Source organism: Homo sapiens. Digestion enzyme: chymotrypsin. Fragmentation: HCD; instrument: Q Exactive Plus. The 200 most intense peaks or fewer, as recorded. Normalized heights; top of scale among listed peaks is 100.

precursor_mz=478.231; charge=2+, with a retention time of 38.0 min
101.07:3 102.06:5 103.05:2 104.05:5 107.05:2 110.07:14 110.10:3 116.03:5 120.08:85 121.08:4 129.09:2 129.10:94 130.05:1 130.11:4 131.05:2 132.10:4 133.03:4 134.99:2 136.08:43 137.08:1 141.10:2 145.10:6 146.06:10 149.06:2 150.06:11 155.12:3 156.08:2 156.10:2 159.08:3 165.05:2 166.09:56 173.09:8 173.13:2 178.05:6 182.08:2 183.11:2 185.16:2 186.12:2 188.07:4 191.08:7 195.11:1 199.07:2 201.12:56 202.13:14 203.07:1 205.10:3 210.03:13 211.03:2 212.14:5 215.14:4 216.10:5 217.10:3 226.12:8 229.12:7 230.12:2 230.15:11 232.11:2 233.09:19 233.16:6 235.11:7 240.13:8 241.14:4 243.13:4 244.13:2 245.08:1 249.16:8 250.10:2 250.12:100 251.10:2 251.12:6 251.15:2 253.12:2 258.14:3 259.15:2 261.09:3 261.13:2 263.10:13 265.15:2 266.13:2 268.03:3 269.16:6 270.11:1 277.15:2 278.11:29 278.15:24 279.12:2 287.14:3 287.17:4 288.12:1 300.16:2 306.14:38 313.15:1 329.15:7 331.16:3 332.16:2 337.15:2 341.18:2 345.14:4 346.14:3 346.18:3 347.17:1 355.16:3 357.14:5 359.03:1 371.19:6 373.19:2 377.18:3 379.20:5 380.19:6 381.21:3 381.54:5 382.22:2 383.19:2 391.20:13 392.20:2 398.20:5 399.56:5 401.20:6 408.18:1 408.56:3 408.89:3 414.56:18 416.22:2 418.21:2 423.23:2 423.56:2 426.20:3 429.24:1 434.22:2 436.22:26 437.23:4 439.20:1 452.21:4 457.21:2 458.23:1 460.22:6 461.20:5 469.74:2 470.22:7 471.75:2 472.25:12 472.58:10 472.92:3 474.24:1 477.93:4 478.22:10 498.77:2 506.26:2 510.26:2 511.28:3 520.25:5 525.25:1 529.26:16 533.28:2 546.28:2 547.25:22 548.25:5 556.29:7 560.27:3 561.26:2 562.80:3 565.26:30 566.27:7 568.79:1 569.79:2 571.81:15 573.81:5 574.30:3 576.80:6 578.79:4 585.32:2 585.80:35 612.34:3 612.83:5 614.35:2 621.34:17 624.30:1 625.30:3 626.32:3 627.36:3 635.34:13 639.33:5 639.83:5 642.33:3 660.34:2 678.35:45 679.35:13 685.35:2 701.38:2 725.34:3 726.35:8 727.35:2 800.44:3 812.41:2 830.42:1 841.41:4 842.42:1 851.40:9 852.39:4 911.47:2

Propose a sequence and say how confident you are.
NYIEGTKM - confident

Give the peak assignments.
[(250.12, "a2+"), (678.35, "y6+"), (136.08, "imm(Y)"), (565.26, "y5+"), (278.11, "b2+"), (436.22, "y4+"), (278.15, "y2+"), (547.25, "y5-H2O+"), (679.35, "y6+ isotope"), (391.20, "b3+"), (150.06, "y1+"), (566.27, "y5+ isotope"), (251.12, "a2+ isotope"), (269.16, "internal-GTK-H2O"), (401.20, "internal-IEGT"), (104.05, "imm(M)"), (379.20, "y3+"), (102.06, "imm(E)"), (548.25, "y5-H2O+ isotope"), (437.23, "y4+ isotope"), (287.17, "internal-GTK"), (841.41, "y7+"), (261.09, "b2-NH3+"), (331.16, "y6-NH3++"), (279.12, "b2+ isotope"), (660.34, "y6-H2O+"), (392.20, "b3+ isotope"), (373.19, "b3-H2O+"), (418.21, "y4-H2O+"), (300.16, "internal-IEG"), (261.13, "y2-NH3+"), (270.11, "internal-EGT-H2O"), (137.08, "imm(Y) isotope"), (288.12, "internal-EGT"), (842.42, "y7+ isotope")]

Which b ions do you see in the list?
b2 and b3.

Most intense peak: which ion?
The ion observed at m/z 250.12 is a2+. It represents the first 2 residues (NY), charge 1+, minus CO.

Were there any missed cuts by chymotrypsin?
Yes, 1; the enzyme did not cut after Y2.